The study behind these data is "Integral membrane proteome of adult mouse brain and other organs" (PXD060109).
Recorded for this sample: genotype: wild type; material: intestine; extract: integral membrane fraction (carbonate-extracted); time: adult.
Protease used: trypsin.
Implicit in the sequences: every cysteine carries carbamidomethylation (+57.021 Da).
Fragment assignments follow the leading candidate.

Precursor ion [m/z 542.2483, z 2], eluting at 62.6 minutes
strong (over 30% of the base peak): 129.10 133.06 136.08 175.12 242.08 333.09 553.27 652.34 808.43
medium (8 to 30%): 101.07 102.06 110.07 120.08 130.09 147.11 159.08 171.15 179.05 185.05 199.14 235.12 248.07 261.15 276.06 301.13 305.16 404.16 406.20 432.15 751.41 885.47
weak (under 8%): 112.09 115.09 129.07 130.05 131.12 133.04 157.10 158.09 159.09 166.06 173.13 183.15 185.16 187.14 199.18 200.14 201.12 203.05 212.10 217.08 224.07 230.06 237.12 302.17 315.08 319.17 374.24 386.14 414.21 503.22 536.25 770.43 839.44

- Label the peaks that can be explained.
  175.12 -> y1 +R, 319.17 -> y3 +SG, 406.20 -> y4 +S, 553.27 -> y5 +F, 652.34 -> y6 +V, 751.41 -> y7 +V, 808.43 -> y8 +G, 276.06 -> b2 +N[Deamidated]C, 333.09 -> b3 +G, 432.15 -> b4 +V, 158.09 -> y1-NH3, 536.25 -> y5-NH3, 315.08 -> b3-H2O, 248.07 -> a2, 404.16 -> a4, 129.10 -> int. GV-CO, 157.10 -> int. GV, 171.15 -> int. VV-CO, 199.14 -> int. VV, 112.09 -> immonium R-NH3, 120.08 -> immonium F, 133.04 -> immonium C(cam)

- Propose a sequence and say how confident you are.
  N[Deamidated]CGVVFSSGR
Chance of being right: 99%
Other possibilities: nothing close